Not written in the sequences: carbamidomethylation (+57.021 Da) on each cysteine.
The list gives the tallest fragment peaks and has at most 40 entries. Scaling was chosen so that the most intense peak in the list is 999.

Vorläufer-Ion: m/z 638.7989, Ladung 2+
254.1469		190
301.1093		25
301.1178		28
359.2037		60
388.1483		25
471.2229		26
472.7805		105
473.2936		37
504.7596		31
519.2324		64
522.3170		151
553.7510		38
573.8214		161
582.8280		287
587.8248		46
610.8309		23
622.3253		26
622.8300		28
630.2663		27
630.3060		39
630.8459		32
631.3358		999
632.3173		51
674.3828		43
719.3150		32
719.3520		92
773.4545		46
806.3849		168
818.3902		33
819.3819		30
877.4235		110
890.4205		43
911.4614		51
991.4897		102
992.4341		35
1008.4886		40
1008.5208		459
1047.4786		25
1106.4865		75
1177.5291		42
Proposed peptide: VANDASSICSPR
Match confidence: 0.99
PTMs: only the fixed ones | Elemental formula: C50H85N17O20S | Mass error: -3.5 ppm | Share of listed intensity explained: 19% | Backbone bonds with an ion: 9 of 11 | Measured neutral mass: 1275.583 Da
Fragment assignments:
ion	m/z
y3	359.2037
y4	519.2324
y5	632.3173
y6	719.3520
y7	806.3849
y8	877.4235
y9	992.4341
y10	1106.4865
y10^2	553.7510
y11	1177.5291
b5	471.2229

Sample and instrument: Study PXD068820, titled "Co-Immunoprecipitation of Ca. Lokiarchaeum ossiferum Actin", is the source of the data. Material from Candidatus Lokiarchaeum ossiferum was analysed. Proteins were digested with trypsin. Note that the instrument was timsTOF HT.